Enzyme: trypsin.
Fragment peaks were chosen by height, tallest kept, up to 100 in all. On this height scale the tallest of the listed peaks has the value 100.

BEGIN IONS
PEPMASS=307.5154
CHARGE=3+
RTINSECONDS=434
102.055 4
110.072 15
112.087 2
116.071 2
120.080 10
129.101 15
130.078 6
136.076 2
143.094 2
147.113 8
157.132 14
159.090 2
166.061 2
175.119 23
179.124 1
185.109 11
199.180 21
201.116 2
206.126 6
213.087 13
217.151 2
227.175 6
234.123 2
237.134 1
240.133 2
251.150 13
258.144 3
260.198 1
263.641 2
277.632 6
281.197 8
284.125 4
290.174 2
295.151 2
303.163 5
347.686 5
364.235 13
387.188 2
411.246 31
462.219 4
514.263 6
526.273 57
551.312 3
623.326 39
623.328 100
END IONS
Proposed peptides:
1. LLAPDVHR, 99%
Molecular formula: C41H69N13O11
Monoisotopic mass: 919.5240 Da
Share of listed intensity explained: 48%
Cleavages seen: 5 of 7
Neutral mass: 919.524 Da
Order taken from the database: V6-H7
Peak identities: 175.119 [y1 +R]; 411.246 [y3 +VH]; 206.126 [y3++]; 526.273 [y4 +D]; 263.641 [y4++]; 623.326 [y5 +P]; 347.686 [y6++ +A]; 227.175 [b2 +LL]; 295.151 [y2-NH3]; 303.163 [y5-H2O++]; 199.180 [a2]; 213.087 [internal PD]; 237.134 [internal VH]; 284.125 [internal APD]; 110.072 [imm. H]; 112.087 [imm. R-NH3]